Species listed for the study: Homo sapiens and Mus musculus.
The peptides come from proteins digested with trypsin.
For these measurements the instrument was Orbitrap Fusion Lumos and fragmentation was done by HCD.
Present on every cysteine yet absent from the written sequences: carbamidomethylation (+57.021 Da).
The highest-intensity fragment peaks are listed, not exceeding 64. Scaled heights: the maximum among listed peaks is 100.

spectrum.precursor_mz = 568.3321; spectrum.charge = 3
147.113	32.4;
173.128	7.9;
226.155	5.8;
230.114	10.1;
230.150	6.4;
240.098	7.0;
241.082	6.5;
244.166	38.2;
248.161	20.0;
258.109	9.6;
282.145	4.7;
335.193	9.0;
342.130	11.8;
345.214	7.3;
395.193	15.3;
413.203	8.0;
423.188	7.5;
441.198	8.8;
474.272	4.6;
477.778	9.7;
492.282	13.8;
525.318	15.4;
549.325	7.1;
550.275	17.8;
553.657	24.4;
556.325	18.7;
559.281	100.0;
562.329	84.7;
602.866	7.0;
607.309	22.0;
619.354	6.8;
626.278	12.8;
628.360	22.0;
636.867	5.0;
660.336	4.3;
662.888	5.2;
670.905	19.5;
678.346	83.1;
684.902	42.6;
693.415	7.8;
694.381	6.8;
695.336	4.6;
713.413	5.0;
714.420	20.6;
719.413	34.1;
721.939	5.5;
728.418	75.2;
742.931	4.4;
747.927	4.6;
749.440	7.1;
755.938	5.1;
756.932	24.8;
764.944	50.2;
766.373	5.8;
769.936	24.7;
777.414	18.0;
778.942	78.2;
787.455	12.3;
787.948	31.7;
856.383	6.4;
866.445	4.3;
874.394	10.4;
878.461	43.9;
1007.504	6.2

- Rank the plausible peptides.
  ENVRTVVRTVTLSTK
Conf.: 0.99

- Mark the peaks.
  y1 = 147.113, y2-H2O = 230.150, y2 = 248.161, y3 = 335.193, b8++ = 477.778, y14+++ = 525.318, y5 = 549.325, p-H2O+++ = 562.329, y11++ = 602.866, b11-H2O++ = 619.354, b11++ = 628.360, b12++ = 684.902, b13-H2O++ = 719.413, y13-NH3++ = 721.939, b13++ = 728.418, y7 = 749.440, b14-H2O++ = 769.936, b14++ = 778.942
Apparently also in the isolation window: QETVADFTPK/2 at m/z 568.29, with y2 = 244.166, b2 = 258.109, y3 = 345.214, y4 = 492.282, y5 = 607.309, y6 = 678.346, y7 = 777.414, y8 = 878.461, y9 = 1007.504